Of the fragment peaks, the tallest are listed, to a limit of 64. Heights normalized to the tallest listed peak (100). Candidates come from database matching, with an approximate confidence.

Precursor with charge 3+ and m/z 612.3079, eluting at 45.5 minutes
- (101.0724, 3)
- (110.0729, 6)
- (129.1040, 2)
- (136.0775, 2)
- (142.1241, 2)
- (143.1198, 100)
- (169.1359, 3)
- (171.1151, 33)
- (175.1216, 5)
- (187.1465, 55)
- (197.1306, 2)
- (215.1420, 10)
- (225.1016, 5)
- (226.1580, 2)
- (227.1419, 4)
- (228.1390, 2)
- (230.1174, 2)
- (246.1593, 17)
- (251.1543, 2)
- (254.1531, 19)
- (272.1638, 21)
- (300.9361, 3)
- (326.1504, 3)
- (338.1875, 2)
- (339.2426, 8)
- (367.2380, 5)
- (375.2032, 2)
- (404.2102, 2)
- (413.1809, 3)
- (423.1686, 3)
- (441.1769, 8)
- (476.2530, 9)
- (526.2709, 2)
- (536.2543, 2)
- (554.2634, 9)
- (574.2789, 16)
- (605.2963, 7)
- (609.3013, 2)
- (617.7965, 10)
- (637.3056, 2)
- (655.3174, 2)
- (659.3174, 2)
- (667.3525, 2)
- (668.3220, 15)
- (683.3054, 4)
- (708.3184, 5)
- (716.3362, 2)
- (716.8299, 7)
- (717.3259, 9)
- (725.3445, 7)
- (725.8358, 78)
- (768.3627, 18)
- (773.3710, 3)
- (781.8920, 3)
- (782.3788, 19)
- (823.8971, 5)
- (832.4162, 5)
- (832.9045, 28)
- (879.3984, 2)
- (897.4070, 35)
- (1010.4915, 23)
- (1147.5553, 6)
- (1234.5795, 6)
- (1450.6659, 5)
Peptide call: GITIN[+0.9840]TSHIEYETEAR
ID confidence: secure, 99%
Mods: deamidation on N5
Monoisotopic mass: 1833.8745 Da
Error: +14.9 ppm
Matched intensity: 88%
Backbone bonds with an ion: 14 of 15
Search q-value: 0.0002
Peaks accounted for: y1 175.1216 | y2 246.1593 | y3 375.2032 | y4 476.2530 | y5 605.2963 | y6 768.3627 | y7 897.4070 | y8 1010.4915 | y9 1147.5553 | y9^2 574.2789 | y10 1234.5795 | y10^2 617.7965 | y11^2 668.3220 | y12 1450.6659 | y12^2 725.8358 | y13^2 782.3788 | y14^2 832.9045 | b2 171.1151 | b3 272.1638 | y4-NH3^2 230.1174 | y7-H2O 879.3984 | y11-H2O^2 659.3174 | y12-H2O^2 716.8299 | y12-NH3^2 717.3259 | y13-H2O^2 773.3710 | y14-H2O^2 823.8971 | b3-H2O 254.1531 | b4-H2O 367.2380 | b8-H2O^2 404.2102 | a2 143.1198 | int IT-CO 187.1465 | int IT-H2O 197.1306 | int IT 215.1420 | int SH 225.1016 | int HI 251.1543 | int TSH 326.1504 | int SHI 338.1875 | int N[+0.9840]TSH 441.1769 | immonium H 110.0729 | immonium Y 136.0775

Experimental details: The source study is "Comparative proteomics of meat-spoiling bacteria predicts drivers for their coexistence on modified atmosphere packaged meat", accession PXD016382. Proteins were cut into peptides with trypsin. The instrument was Q Exactive HF-X, and the fragmentation method was HCD.